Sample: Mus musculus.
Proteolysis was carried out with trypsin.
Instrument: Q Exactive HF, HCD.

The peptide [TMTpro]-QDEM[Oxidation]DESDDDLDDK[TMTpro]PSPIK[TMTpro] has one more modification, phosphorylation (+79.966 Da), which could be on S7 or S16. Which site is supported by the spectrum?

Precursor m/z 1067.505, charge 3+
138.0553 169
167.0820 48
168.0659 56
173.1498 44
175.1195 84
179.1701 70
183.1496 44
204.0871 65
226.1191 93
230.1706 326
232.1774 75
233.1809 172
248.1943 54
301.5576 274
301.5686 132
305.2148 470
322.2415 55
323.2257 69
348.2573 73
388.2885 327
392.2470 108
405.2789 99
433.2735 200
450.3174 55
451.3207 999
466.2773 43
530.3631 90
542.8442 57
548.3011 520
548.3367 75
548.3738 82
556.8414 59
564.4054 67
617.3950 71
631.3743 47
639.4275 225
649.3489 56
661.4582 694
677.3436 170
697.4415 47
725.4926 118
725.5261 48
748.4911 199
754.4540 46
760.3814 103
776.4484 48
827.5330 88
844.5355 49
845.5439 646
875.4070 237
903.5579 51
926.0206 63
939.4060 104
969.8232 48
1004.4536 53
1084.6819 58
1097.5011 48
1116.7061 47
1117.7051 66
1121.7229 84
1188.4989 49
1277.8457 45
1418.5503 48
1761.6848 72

The modification sits at S7, so the peptide is [TMTpro]-QDEM[Oxidation]DES[Phospho]DDDLDDK[TMTpro]PSPIK[TMTpro]. Putting the modification on S7 matches y6^2 at 639.4275, y4 at 748.4911 and y5 at 845.5439; putting it on S16 does not.

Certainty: 0.99
What each peak is: {"y1 +K[TMTpro]": 451.3207, "y2 +I": 564.4054, "y3 +P": 661.4582, "y4 +S": 748.4911, "y5 +P": 845.5439, "y6 +K[TMTpro]": 1277.8457, "y6^2": 639.4275, "y8^2 +DD": 754.4540, "y11^2 +DDL": 926.0206, "b1 +[TMTpro]-Q": 433.2735, "b2 +D": 548.3011, "b3 +E": 677.3436, "b5 +M[Oxidation]D": 939.4060, "y5-H2O": 827.5330, "b4-CH4SO": 760.3814, "b5-CH4SO": 875.4070, "b6-CH4SO": 1004.4536, "a1": 405.2789, "a3": 649.3489, "internal K[TMTpro]P": 530.3631, "internal DK[TMTpro]": 548.3367, "internal K[TMTpro]PS": 617.3950, "internal LDDK[TMTpro]": 776.4484, "intact tag": 305.2148}